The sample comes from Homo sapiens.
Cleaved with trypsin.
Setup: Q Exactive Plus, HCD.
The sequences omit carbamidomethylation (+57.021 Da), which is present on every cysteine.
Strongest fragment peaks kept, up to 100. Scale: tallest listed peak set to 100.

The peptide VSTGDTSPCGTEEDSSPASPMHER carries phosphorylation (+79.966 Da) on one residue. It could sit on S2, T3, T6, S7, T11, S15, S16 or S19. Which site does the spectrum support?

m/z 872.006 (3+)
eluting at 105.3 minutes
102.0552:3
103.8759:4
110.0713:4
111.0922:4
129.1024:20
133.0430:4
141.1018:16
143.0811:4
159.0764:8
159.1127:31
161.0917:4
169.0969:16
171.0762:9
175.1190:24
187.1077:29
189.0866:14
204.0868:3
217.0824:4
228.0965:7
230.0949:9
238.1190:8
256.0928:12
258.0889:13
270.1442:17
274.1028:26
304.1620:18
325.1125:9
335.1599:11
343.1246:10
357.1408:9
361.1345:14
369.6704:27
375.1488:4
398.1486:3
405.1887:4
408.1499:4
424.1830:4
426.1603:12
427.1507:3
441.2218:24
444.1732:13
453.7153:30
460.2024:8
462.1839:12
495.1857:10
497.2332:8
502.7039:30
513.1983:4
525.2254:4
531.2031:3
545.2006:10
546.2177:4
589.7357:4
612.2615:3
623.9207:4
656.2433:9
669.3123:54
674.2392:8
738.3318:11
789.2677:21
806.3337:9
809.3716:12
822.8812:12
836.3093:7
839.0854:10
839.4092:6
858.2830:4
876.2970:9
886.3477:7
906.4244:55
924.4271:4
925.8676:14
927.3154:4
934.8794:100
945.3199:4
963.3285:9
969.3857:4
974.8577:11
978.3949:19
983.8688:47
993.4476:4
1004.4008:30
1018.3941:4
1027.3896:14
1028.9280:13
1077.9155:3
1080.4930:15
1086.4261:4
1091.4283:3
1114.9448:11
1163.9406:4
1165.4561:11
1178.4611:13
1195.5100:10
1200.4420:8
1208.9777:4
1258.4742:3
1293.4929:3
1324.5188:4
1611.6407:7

S19 bears the modification, and the peptide is VSTGDTSPCGTEEDSSPAS[Phospho]PMHER. Putting the modification on S19 matches y8²⁺ at 502.7039, y6 at 836.3093 and y8 at 1004.4008; putting it on S16 does not. Placement on S19 fits y8²⁺ at 502.7039, y6 at 836.3093 and y8 at 1004.4008; placement on S15 does not. ion(s): y8²⁺ at 502.7039, y8 at 1004.4008 and y10 at 1178.4611 | fits: S19 | does not fit: T11.

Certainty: 99%
Ion assignments:
* 934.8794 = y17-H3PO4²⁺
* 906.4244 = y8-H3PO4
* 669.3123 = y5
* 983.8688 = y17²⁺
* 159.1127 = a2
* 502.7039 = y8²⁺
* 1004.4008 = y8
* 453.7153 = y8-H3PO4²⁺
* 187.1077 = b2
* 369.6704 = y6-H3PO4²⁺
* 274.1028 = TGD internal
* 175.1190 = y1
* 441.2218 = y3
* 978.3949 = y18-H3PO4²⁺
* 304.1620 = y2
* 270.1442 = b3-H2O
* 169.0969 = b2-H2O
* 1080.4930 = y10-H3PO4
* 361.1345 = STGD internal
* 1027.3896 = y18²⁺
* 189.0866 = ST internal
* 1028.9280 = y19-H3PO4²⁺
* 1178.4611 = y10
* 258.0889 = PC internal
* 256.0928 = TGD-H2O internal
* 809.3716 = y7-H3PO4
* 738.3318 = y6-H3PO4
* 1114.9448 = y21-H3PO4²⁺
* 1165.4561 = y22-H3PO4²⁺
* 974.8577 = y17-H2O²⁺
* 335.1599 = y5²⁺
* 1195.5100 = y11-H3PO4
* 545.2006 = PCGTE internal
* 806.3337 = y15-H3PO4²⁺
* 171.0762 = ST-H2O internal
* 230.0949 = PC-CO internal
* 674.2392 = PCGTEE internal
* 460.2024 = b5
* 497.2332 = y9-H3PO4²⁺
* 159.0764 = TG internal
* 886.3477 = y16-H3PO4²⁺
* 836.3093 = y6
* 589.7357 = y10²⁺
* 1086.4261 = y20-H3PO4²⁺
* 217.0824 = DT internal
* 993.4476 = y9-H3PO4
* 110.0713 = imm. H
* 375.1488 = TGDT internal
* 1163.9406 = y21²⁺
* 1208.9777 = y23-H3PO4²⁺
* 546.2177 = y9²⁺
* 405.1887 = y7-H3PO4²⁺
* 161.0917 = ST-CO internal
* 133.0430 = imm. C(cam)
* 102.0552 = imm. E
* 1077.9155 = y19²⁺
* 398.1486 = MHE internal
* 1091.4283 = y9
* 1293.4929 = y11